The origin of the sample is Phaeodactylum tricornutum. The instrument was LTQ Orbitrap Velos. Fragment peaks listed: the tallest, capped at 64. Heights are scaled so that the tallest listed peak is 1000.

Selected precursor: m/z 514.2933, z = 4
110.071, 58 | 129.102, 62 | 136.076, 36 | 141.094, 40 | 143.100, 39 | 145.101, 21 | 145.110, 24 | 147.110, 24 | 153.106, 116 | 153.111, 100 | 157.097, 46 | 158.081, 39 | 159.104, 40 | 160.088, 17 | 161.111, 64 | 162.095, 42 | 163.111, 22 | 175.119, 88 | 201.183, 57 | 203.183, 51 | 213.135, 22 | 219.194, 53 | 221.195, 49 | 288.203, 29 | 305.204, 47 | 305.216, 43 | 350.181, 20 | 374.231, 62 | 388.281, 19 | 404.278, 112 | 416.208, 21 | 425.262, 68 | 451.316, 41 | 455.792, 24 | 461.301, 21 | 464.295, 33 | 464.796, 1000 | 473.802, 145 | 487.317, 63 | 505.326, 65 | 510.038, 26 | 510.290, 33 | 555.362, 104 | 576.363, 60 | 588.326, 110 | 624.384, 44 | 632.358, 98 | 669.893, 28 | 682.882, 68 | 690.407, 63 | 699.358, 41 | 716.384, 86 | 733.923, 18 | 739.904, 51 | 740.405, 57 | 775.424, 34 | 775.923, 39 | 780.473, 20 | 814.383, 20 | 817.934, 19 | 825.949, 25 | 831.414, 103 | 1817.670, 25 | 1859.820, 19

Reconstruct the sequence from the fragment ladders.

The precursor is at m/z 514.2933, its charge is 4+, and its neutral mass is 2053.144 Da.

From the C-terminus, the y series, with water plus one proton (19.018) as its origin:
y1 175.119: +156.101 = R
y2 288.203: +113.084 = L/I
y3 425.262: +137.059 = H
y4 588.326: +163.064 = Y
y5 716.384: +128.058 = Q
y6 831.414: +115.030 = D
Gap from the last y ion to MH+: 1222.74 = an unresolved gap

b fragments, read from the N-terminus, starting with one proton (1.007):
b1 404.278: +403.271 = V with the terminal +304.21
b2 505.326: +101.048 = T
b3 576.363: +71.037 = A
b4 690.407: +114.044 = N

b 690.407 plus y 831.414 differs from the neutral mass plus two protons by 533.34 = a gap that may be K(+304.21) + T (this step gives no order)

These steps get as far as (itraq8)-VTAN{533.34}DQYHLR, leaving the gaps open. I and L are not distinguished.

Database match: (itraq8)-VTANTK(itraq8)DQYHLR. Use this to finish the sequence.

533.34: TK(itraq8), 533.348 by calculation
Whole peptide: calculated 2053.153 Da, measured 2053.144.

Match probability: 99%
Labelled peaks:
imm. H	110.071
imm. Y	136.076
y1	175.119
y3 2+	213.135
y2	288.203
whole tag	305.216
y5-NH3 2+	350.181
b1	404.278
y6 2+	416.208
y3	425.262
b2-H2O	487.317
b2	505.326
precursor-NH3 4+	510.038
precursor-NH3 4+ isotope	510.290
b3	576.363
y4	588.326
y7 2+	632.358
b7 2+	669.893
y8 2+	682.882
b4	690.407
y5-NH3	699.358
y5	716.384
b8 2+	733.923
y9 2+	739.904
y9 2+ isotope	740.405
y10 2+	775.424
y10 2+ isotope	775.923
y6-NH3	814.383
y11 2+	825.949
y6	831.414